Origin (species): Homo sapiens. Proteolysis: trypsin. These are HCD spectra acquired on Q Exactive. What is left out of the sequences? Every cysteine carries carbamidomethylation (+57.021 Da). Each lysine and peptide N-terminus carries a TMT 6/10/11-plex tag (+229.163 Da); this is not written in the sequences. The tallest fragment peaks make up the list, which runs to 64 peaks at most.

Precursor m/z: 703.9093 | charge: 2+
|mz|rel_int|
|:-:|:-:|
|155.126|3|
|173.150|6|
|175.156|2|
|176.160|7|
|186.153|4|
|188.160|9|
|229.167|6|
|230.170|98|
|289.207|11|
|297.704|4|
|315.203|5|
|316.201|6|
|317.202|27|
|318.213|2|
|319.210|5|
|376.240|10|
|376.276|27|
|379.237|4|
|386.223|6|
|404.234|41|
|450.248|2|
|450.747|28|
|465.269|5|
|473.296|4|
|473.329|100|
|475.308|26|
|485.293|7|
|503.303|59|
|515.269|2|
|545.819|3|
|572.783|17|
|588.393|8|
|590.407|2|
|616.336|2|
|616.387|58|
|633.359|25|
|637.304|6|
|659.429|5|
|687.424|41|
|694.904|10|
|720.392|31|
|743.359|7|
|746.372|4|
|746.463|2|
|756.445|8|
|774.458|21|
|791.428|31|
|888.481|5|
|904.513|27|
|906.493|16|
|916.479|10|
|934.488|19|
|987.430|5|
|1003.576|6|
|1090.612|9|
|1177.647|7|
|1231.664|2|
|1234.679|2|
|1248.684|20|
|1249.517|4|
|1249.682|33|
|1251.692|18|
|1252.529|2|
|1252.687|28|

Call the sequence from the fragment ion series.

Neutral precursor mass: 1405.804 Da, from m/z 703.9093 at charge 2+.

Beginning at water plus a proton (19.018), read the y ions from the C-terminus:
y1 376.276: +357.258 = K(+229.16)
y2 473.329: +97.053 = P
y3 633.359: +160.030 = C(+57.02)
y4 720.392: +87.033 = S
y5 791.428: +71.036 = A
y6 904.513: +113.085 = L/I
y7 1003.576: +99.063 = V
y8 1090.612: +87.036 = S
The gap from the last y ion to the whole peptide (MH+) is 316.20, which corresponds to S with the terminal +229.16

The b series goes from the N-terminus, and its starting value is a proton (1.007):
b1 317.202: +316.195 = S with the terminal +229.16
b2 404.234: +87.032 = S
b3 503.303: +99.069 = V
b4 616.387: +113.084 = L/I
b5 687.424: +71.037 = A
b6 774.458: +87.034 = S
b7 934.488: +160.030 = C(+57.02)
Subtract the last b ion from the whole peptide (MH+, less water): 454.31 = a gap that fits K(+229.16) + P (order open)

The sequence assigned to this spectrum is SSVLASCPK, and its computed mass is 1405.800 Da. The ladders do not distinguish L from I.

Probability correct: 99%
Annotated peaks: 473.329 -> y2+, 230.170 -> intact tag, 503.303 -> b3+, 616.387 -> b4+, 404.234 -> b2+, 687.424 -> b5+, 720.392 -> y4+, 791.428 -> y5+, 317.202 -> b1+, 904.513 -> y6+, 376.276 -> y1+, 475.308 -> a3+, 633.359 -> y3+, 774.458 -> b6+, 934.488 -> b7+, 906.493 -> a7+, 289.207 -> a1+, 694.904 -> parent-H2O++, 916.479 -> b7-H2O+, 376.240 -> a2+, 1090.612 -> y8+, 756.445 -> b6-H2O+, 588.393 -> a4+, 485.293 -> b3-H2O+, 386.223 -> b2-H2O+, 1003.576 -> y7+, 659.429 -> a5+, 616.336 -> y3-NH3+, 746.463 -> a6+